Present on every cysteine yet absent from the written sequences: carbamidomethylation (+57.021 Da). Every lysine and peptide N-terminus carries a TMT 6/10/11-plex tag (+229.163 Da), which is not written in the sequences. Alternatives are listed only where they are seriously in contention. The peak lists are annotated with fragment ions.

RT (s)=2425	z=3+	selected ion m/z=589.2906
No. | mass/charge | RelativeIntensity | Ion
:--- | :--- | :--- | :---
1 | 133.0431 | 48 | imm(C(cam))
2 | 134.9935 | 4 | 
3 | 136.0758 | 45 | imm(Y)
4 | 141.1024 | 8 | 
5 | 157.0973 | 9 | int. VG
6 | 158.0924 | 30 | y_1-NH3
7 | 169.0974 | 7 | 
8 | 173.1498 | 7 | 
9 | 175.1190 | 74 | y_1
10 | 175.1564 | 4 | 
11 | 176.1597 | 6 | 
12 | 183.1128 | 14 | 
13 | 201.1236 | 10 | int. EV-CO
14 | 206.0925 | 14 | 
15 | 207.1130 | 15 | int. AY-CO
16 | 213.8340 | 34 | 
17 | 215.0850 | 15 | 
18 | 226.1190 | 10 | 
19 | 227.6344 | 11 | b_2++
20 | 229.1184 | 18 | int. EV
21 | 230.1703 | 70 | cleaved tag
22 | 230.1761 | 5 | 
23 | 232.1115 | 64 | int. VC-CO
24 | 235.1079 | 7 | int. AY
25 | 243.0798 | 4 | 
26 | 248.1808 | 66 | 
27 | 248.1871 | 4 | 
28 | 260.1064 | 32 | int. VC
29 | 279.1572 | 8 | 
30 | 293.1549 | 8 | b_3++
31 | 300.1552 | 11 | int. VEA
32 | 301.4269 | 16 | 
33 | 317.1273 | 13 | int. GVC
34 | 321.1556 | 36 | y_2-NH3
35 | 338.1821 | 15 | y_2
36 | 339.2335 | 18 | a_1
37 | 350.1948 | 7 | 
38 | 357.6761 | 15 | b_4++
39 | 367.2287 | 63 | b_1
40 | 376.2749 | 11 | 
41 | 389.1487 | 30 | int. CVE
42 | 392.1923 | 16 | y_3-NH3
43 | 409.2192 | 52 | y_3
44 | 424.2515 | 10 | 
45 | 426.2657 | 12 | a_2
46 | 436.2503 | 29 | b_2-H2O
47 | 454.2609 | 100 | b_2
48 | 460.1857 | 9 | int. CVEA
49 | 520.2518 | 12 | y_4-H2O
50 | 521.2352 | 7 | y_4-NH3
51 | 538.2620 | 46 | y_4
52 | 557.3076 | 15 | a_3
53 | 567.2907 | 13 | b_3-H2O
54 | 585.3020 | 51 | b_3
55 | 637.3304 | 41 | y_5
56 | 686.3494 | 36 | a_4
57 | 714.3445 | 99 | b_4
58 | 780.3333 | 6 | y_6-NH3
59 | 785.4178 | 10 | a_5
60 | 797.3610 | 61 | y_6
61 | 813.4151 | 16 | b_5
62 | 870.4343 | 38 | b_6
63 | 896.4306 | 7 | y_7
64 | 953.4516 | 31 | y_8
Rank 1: HSMEVGVCVEAYR
Chance of being right: 99%
Could also be: -
Formula: C72[13C]4H121N20[15N]O23S2
Intensity explained: 84%
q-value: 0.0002
Neutral mass: 1764.850 Da
Stretches of unproven order: none

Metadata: In terms of species, the sample is from Mus musculus. Conditions of this sample: run type: fraction series; material: hippocampus; time: 12 months of age; extract: RIPA-insoluble fraction (8 M urea, 2% SDS); tmt mix: wild type and N40K transgenic; fraction: 35. The protease here was trypsin. The spectra come from Q Exactive HF, and fragmentation was by HCD.